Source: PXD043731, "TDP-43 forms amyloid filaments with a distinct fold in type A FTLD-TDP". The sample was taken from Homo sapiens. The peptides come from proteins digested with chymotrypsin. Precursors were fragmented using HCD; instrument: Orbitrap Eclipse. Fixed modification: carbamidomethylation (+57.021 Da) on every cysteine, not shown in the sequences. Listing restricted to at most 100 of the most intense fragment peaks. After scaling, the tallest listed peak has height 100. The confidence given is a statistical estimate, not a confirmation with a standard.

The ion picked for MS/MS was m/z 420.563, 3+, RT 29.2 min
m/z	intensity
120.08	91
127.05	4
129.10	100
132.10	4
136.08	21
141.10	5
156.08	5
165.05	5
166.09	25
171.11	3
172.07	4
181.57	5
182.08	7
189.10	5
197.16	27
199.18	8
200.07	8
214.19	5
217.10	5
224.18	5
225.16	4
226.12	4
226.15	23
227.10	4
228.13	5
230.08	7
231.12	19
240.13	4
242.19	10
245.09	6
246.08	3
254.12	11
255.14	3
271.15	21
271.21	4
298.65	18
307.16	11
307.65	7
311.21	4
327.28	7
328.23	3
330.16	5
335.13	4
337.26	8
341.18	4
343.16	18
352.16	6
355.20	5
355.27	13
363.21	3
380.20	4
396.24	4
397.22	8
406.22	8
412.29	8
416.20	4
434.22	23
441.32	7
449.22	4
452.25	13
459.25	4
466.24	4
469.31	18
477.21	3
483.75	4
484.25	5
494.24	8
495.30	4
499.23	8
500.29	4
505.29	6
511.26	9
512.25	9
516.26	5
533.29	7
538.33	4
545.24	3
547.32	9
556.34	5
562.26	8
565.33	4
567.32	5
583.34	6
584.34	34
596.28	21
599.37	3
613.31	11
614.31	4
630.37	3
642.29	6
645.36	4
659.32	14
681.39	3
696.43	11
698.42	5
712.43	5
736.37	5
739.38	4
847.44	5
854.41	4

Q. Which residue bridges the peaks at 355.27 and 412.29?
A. The peaks are 57.02 apart, matching glycine (G) with residue mass 57.02.

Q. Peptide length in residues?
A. Its length is 12 residues.

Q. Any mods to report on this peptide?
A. No, none.

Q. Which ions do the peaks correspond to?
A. 166.09 (y1), 242.19 (b2), 355.27 (b3), 412.29 (b4), 469.31 (b5), 584.34 (b6), 681.39 (b7), 562.26 (y5-NH3), 659.32 (y6-NH3), 330.16 (y6-NH3^2), 224.18 (b2-H2O), 225.16 (b2-NH3), 337.26 (b3-H2O), 226.15 (b5-H2O^2), 214.19 (a2), 327.28 (a3), 441.32 (a5), 556.34 (a6), 228.13 (IGG internal), 230.08 (GGD internal), 341.18 (DPK internal), 343.16 (IGGD internal), 397.22 (PKGN internal), 511.26 (PKGNN internal), 120.08 (imm. F)

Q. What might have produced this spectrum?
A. KIIGGDPKGNNF
Estimated probability: 99%

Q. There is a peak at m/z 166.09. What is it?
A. Peak m/z 166.09 -> y1: the last residue (F), charge 1+.

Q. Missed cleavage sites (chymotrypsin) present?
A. No site was missed.